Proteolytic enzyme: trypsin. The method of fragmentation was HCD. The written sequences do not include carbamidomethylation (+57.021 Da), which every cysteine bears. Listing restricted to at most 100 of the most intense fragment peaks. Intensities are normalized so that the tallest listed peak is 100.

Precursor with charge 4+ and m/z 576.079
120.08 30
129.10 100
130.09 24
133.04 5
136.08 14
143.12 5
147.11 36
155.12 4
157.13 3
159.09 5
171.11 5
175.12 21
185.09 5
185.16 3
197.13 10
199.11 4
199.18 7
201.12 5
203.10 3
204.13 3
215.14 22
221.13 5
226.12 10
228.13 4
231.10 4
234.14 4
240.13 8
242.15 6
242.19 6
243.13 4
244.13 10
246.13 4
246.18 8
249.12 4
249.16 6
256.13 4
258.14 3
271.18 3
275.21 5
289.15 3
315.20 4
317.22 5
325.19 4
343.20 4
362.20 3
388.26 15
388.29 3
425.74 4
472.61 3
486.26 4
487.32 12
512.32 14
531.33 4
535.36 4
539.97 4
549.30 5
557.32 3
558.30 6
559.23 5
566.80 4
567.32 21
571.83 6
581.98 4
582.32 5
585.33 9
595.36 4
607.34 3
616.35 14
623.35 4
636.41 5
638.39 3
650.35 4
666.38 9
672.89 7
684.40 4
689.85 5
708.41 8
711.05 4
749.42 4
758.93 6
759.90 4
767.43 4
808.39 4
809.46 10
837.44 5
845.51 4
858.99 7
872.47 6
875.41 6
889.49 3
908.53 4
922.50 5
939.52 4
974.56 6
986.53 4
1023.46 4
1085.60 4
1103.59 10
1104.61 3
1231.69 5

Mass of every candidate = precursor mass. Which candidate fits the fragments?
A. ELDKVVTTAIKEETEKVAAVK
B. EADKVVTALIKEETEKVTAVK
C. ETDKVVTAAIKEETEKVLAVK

A fits best.

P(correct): 99%
Fragment annotation: y1 at 147.11, y2 at 246.18, y3 at 317.22, y4 at 388.26, y5 at 487.32, y8 at 845.51, y9 at 974.56, y10 at 1103.59, y11 at 1231.69, y11++ at 616.35, y12++ at 672.89, y13++ at 708.41, y13+++ at 472.61, y14++ at 758.93, y15++ at 809.46, y15+++ at 539.97, y16++ at 858.99, y17++ at 908.53, b2 at 243.13, b4 at 486.26, b5 at 585.33, b6 at 684.40, y1-H2O at 129.10, y1-NH3 at 130.09, y10-H2O at 1085.60, y11-H2O++ at 607.34, b5-H2O at 567.32, b6-H2O at 666.38, b7-H2O at 767.43, b9-H2O at 939.52, a2 at 215.14, p-NH3++++ at 571.83, int VAA at 242.15, int DKV at 343.20